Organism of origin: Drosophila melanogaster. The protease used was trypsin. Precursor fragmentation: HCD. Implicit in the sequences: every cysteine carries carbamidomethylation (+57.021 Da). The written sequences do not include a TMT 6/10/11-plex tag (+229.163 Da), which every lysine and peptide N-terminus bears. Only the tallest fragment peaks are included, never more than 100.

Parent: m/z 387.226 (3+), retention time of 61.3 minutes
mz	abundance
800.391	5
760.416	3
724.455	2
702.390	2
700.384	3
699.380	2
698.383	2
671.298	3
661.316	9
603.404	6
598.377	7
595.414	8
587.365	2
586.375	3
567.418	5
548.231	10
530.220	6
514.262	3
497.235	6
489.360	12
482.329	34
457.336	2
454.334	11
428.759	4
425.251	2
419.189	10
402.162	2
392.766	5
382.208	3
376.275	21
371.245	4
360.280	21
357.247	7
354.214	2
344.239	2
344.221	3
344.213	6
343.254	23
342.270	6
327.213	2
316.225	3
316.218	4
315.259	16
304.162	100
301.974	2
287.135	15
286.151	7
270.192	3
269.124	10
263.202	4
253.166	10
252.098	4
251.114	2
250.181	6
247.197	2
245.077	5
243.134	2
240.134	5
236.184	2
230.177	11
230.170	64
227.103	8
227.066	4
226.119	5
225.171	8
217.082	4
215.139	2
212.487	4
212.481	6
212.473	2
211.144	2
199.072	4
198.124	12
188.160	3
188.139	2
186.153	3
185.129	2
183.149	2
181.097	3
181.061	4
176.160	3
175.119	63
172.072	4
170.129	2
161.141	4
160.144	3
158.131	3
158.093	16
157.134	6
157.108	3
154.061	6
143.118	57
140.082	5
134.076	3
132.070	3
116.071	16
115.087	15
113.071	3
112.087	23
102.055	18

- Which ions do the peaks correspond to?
  imm E 102.055 | imm R-NH3 112.087 | y_1-H2O 157.108 | y_1-NH3 158.093 | y_1 175.119 | intact tag 230.170 | b_2(2+) 250.181 | y_2-H2O 286.151 | y_2-NH3 287.135 | y_2 304.162 | a_1 315.259 | b_1 343.254 | b_4(2+) 371.245 | y_3-NH3 402.162 | y_3 419.189 | b_5(2+) 428.759 | b_2-NH3 482.329 | int. RLED 514.262 | y_4-H2O 530.220 | y_4 548.231 | b_3-NH3 595.414 | y_5 661.316 | b_4-NH3 724.455 | y_6-NH3 800.391

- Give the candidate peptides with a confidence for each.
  {"IRLEDER": "good, 95%"}

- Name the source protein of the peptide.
  Eukaryotic translation initiation factor 5B (eIF5B, Q9NJH7), residues 329 to 335 (other genes whose proteins hold it: 3).